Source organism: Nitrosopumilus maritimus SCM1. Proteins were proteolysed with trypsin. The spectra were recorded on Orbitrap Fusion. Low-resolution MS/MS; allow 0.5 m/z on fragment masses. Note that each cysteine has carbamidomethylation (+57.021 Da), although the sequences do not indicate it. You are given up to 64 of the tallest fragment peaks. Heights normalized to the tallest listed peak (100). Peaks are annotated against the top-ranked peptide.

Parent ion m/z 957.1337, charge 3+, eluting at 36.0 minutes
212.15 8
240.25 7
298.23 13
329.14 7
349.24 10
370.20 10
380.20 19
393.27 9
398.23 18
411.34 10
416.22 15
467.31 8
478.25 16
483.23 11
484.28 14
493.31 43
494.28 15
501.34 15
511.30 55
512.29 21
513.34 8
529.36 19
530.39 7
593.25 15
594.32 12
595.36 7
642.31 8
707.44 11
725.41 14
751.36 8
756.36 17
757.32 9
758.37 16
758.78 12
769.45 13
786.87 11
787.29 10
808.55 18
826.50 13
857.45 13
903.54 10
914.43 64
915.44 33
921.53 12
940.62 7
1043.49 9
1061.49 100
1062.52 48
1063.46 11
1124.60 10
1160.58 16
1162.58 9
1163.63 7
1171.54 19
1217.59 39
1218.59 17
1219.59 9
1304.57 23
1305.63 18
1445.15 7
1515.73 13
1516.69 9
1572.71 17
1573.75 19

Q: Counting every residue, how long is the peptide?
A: Length: 28 residues.

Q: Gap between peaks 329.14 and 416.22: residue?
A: Gap of 87.08 observed, consistent with residue mass 87.03 for serine (S).

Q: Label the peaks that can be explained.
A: y9 1061.49 | y8 914.43 | b6-H2O 511.30 | y9 isotope 1062.52 | y11 1217.59 | y12 1304.57 | b6-H2O isotope 512.29 | y15 isotope 1573.75 | y22++ 1171.54 | b6 529.36 | y12 isotope 1305.63 | b5-H2O 398.23 | b9-H2O 808.55 | y11 isotope 1218.59 | y6 756.36 | y15 1572.71 | y10 1160.58 | y14++ 758.37 | y4 478.25 | b5 416.22 | y5 593.25 | a6 501.34 | b8 725.41 | y14 1515.73 | y7 857.45 | b9 826.50 | b10-H2O 921.53 | b8-H2O 707.44 | y15++ 786.87 | y3 349.24 | y6 isotope 757.32 | y14 isotope 1516.69 | y9-H2O 1043.49 | b4 329.14 | b6 isotope 530.39

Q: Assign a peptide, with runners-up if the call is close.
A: LGTGSIPVTITEQGPNSGVFGTYDESDK
Est. probability: 99%
Competing matches: nothing close

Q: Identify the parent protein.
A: Uncharacterized protein (Nmar_1547, A9A4Y9), residues 397 to 424.

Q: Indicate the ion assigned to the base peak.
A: The signal at m/z 1061.49 corresponds to y9, namely the last 9 residues (FGTYDESDK), charge 1+.